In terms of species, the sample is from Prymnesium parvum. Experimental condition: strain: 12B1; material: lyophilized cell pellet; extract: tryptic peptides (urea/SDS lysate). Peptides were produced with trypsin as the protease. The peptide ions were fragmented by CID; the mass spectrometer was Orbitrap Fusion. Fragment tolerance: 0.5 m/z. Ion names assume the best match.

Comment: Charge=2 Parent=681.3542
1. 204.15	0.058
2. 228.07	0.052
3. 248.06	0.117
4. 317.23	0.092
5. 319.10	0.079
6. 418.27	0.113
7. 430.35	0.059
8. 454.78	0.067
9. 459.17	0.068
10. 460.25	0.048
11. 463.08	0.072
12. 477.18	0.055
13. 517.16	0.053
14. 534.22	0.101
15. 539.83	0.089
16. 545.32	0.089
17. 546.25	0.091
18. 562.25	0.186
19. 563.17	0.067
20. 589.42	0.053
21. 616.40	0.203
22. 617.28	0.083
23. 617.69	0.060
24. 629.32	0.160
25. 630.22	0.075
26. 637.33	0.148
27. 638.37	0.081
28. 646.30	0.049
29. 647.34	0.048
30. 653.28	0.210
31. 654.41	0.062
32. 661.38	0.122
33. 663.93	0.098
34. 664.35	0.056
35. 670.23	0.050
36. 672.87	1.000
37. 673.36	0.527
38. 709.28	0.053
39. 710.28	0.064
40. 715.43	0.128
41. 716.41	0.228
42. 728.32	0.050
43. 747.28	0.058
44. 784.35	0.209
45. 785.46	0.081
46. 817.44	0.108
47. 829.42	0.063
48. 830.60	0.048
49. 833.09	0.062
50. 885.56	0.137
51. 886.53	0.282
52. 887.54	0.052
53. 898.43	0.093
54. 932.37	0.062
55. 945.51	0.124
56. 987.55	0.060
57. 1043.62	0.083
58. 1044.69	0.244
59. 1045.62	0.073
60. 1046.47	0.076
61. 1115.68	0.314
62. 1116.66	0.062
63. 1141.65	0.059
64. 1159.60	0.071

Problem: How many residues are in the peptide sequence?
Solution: 14 residues in total.

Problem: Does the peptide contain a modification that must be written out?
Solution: Yes, the following: carbamidomethylation on C2.

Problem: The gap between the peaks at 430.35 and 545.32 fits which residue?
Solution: Delta = 114.97; match: aspartate (D) (residue mass 115.03).

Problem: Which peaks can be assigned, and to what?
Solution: 204.15 -> y2 | 248.06 -> b2 | 317.23 -> y3 | 319.10 -> b3 | 430.35 -> y4 | 459.17 -> b5-H2O | 477.18 -> b5 | 517.16 -> b6-NH3 | 534.22 -> b6 | 545.32 -> y5 | 616.40 -> y6 | 617.28 -> y6 M+1 | 629.32 -> b7-H2O | 630.22 -> b7-H2O M+1 | 647.34 -> b7 | 715.43 -> y7 | 728.32 -> b8-H2O | 817.44 -> b9 | 885.56 -> y9 | 932.37 -> b10 | 1043.62 -> y11

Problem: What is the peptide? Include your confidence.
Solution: SC[+57.0215]AGTGLVADILGK
Chance of being right: 0.99

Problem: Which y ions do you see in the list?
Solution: y2, y3, y4, y5, y6, y7, y9 and y11.

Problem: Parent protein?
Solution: Peptidase M20 dimerisation domain-containing protein (AB1Y20_011787, A0AB34IKZ5), residues 116 to 129.